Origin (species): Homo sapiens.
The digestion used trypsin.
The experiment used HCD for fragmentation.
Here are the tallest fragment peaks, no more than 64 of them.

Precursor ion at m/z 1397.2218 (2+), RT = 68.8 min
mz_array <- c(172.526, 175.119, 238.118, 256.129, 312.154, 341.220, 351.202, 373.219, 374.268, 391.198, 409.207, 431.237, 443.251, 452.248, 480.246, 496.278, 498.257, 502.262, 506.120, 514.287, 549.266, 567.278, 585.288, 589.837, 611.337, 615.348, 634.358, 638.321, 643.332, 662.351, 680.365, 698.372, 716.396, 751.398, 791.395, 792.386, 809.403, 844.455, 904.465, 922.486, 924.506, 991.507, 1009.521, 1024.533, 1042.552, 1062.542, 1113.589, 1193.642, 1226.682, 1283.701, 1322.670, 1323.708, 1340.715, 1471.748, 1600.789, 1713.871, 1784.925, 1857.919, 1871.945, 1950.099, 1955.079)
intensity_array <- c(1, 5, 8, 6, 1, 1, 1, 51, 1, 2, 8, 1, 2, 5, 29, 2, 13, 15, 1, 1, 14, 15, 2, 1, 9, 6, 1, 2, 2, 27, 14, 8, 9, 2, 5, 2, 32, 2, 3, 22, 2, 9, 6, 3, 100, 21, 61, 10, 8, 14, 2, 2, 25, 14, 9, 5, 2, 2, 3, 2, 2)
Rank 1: [Gln->pyro-Glu]-QISPASIELSALEMGGLAPTQTLEPTR, 99%
Mods: cyclisation to pyroglutamate on the N-terminus
Chemical formula: C121H201N31O42S
Calculated monoisotopic mass: 2792.4266 Da
Error: +0.9 ppm
From protein: Glutamate receptor ionotropic, delta-1 (GRID1, Q9ULK0)
Location: 892-918
What each peak is:
- 175.119: y1
- 238.118: SPA-H2O internal
- 256.129: SPA internal
- 312.154: b3
- 373.219: y3
- 391.198: b4-H2O
- 409.207: b4
- 443.251: SIEL internal
- 452.248: a5
- 480.246: b5
- 498.257: PASIE internal
- 502.262: y4
- 549.266: b6-H2O
- 567.278: b6
- 611.337: PASIEL internal
- 615.348: y5
- 662.351: b7-H2O
- 680.365: b7
- 716.396: y6
- 791.395: b8-H2O
- 792.386: b8-NH3
- 809.403: b8
- 844.455: y7
- 904.465: b9-H2O
- 922.486: b9
- 991.507: b10-H2O
- 1009.521: b10
- 1024.533: y9-H2O
- 1042.552: y9
- 1062.542: b11-H2O
- 1113.589: y10
- 1193.642: b12
- 1226.682: y11
- 1283.701: y12
- 1322.670: b13
- 1323.708: y13-NH3
- 1340.715: y13
- 1471.748: y14
- 1600.789: y15
- 1713.871: y16
- 1784.925: y17
- 1871.945: y18